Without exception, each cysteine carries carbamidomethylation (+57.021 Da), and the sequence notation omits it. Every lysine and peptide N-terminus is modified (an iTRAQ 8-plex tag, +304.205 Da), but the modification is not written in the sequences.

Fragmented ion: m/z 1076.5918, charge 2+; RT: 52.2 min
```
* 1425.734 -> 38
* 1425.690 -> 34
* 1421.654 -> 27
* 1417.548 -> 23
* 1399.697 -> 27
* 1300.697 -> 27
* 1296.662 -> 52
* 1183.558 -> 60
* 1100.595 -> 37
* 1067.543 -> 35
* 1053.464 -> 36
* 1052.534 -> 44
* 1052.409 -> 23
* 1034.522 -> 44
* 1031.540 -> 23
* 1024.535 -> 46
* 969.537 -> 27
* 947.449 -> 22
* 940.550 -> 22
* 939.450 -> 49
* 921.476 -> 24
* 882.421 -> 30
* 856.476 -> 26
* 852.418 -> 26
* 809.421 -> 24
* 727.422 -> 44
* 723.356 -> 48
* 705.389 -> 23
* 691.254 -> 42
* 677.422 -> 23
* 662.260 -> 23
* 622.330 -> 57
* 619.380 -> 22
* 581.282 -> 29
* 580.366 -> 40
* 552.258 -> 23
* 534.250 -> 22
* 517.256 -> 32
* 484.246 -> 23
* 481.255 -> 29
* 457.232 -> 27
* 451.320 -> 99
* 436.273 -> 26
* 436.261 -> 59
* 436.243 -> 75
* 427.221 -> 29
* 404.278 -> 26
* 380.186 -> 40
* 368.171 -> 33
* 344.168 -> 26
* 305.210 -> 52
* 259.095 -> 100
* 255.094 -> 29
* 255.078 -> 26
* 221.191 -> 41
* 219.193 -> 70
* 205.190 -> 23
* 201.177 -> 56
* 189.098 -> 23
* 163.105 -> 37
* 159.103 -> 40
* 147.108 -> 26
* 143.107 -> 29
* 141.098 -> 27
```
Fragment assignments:
451.320 → y1 +K
580.366 → y2 +E
727.422 → y3 +F
856.476 → y4 +E
969.537 → y5 +L
1100.595 → y6 +M
1300.697 → y8 +SI
436.261 → b1 +M
622.330 → b2 +W
852.418 → b4 +TE
939.450 → b5 +S
1052.534 → b6 +I
1183.558 → b7 +M
1296.662 → b8 +L
1425.690 → b9 +E
1034.522 → b6-H2O
1024.535 → a6
1067.543 → p-H2O++
305.210 → tag ion
Plausible peptides: {"MWTESIMLEFEK": 0.99}
Mods: only the fixed ones | Calculated mass: 2151.1206 Da | Error: +22.5 ppm | Intensity explained: 37% | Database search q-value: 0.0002 | Stretches of unproven order: T3-E4

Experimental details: The biological source of the sample is Arachis hypogaea. The sample: run type: fraction series; material: shell; extract: high-pH reversed-phase peptide fraction; itraq channels: mixed treatment conditions. Digested with trypsin. The instrument in this experiment was TripleTOF 5600.